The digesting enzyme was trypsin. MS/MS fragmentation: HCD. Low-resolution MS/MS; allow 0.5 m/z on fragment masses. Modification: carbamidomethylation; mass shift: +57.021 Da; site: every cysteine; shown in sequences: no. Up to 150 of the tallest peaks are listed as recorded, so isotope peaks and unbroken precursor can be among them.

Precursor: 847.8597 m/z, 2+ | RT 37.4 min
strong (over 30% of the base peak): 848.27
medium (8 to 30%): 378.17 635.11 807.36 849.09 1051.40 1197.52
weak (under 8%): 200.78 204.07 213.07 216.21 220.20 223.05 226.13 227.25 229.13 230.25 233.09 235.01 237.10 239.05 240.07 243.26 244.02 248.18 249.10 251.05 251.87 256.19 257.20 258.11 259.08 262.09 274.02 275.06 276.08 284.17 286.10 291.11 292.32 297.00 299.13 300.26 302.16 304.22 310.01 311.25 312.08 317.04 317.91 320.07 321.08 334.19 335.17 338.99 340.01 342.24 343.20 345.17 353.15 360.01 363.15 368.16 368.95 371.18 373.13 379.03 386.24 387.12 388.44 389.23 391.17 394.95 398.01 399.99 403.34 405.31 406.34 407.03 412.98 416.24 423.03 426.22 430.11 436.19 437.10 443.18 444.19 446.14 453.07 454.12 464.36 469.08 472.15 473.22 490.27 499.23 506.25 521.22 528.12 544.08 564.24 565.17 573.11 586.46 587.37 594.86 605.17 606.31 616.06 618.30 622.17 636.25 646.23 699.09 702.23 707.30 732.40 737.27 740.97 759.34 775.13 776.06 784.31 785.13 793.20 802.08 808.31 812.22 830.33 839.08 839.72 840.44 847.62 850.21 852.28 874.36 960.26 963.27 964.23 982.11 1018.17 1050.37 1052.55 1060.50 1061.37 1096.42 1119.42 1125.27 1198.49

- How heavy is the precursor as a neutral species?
  1693.705 Da [(m/z − 1.00728) × 2].

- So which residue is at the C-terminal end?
  That is lysine (K).

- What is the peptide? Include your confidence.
  * YSSCFSGVGDAWSSGK (99%)

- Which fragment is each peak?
  y4 378.17
y12 1197.52
y8 807.36
b2 251.05
y5 564.24
y11 1050.37
y12 M+1 1198.49
y8 M+1 808.31
b2-H2O 233.09
b3-H2O 320.07
a2 223.05
y10 963.27
y3 291.11
y2 204.07
precursor-H2O^2 839.08
y6-NH3 618.30
a3 310.01